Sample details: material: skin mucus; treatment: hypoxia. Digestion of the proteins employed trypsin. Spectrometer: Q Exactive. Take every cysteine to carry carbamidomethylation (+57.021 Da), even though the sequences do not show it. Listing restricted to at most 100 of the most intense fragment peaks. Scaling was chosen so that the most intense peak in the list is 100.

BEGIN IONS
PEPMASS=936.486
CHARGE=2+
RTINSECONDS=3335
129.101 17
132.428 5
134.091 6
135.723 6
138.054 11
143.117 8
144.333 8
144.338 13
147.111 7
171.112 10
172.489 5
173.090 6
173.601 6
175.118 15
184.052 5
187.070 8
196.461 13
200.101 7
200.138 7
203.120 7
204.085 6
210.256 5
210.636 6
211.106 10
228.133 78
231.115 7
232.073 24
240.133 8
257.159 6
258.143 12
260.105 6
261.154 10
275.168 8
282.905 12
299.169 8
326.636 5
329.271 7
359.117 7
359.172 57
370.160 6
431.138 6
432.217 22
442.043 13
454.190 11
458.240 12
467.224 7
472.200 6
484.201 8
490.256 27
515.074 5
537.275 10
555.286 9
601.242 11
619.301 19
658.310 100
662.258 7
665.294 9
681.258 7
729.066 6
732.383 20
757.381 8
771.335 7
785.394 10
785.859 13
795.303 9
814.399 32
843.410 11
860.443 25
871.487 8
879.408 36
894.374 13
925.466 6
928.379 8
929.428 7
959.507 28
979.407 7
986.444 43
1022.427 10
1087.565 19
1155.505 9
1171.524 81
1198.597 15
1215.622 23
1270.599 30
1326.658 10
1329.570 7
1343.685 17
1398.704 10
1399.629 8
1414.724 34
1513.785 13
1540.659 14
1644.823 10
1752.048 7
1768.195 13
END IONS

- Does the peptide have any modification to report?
  Nope.

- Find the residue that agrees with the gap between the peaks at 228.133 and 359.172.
  The gap is 131.039, which matches methionine (M), residue mass 131.040.

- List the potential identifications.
  #1 VQMVAQQQVQLESQQK	almost certain, 99%

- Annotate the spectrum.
  228.133 = b2, 359.172 = b3, 1414.724 = y12, 814.399 = y14-NH3^2, 959.507 = y8, 490.256 = y4, 860.443 = y7, 1215.622 = y10, 732.383 = y6, 1087.565 = y9, 619.301 = y5, 129.101 = y1-H2O, 1343.685 = y11, 1198.597 = y10-NH3, 1513.785 = y13, 258.143 = y2-NH3, 458.240 = b4, 843.410 = y7-NH3, 1644.823 = y14, 1326.658 = y11-NH3, 211.106 = b2-NH3, 785.394 = b7, 275.168 = y2, 299.169 = internal VAQ, 147.111 = y1, 200.138 = a2, 257.159 = y2-H2O

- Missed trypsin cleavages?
  The peptide contains none.

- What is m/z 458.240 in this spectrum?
  The peak at m/z 458.240 is b4: the first 4 residues (VQMV), charge 1+.